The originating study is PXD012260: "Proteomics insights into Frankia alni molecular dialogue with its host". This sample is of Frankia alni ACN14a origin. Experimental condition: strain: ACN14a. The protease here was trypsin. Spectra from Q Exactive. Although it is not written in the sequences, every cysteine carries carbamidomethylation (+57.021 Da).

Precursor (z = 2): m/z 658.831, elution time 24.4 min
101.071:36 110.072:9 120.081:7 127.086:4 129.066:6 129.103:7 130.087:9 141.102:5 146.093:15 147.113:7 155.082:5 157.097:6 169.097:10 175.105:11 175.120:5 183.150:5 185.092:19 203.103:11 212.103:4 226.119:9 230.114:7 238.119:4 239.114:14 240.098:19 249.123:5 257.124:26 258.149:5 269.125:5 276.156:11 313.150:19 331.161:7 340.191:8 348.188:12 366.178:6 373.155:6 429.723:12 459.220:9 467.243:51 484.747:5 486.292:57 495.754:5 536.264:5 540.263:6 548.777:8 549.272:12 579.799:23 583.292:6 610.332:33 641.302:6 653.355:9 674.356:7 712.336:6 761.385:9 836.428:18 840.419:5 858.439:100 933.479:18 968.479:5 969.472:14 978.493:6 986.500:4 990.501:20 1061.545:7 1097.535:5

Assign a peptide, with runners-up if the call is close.
GTPAGPPEPPGSPR, probability 99%

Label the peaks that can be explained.
y1: 175.120
int. PAG: 226.119
b3-H2O: 238.119
b5-H2O: 366.178
y9^2: 467.243
y10^2: 495.754
y12^2: 579.799
y6: 610.332
y8: 836.428
y9: 933.479
y10: 990.501
y11: 1061.545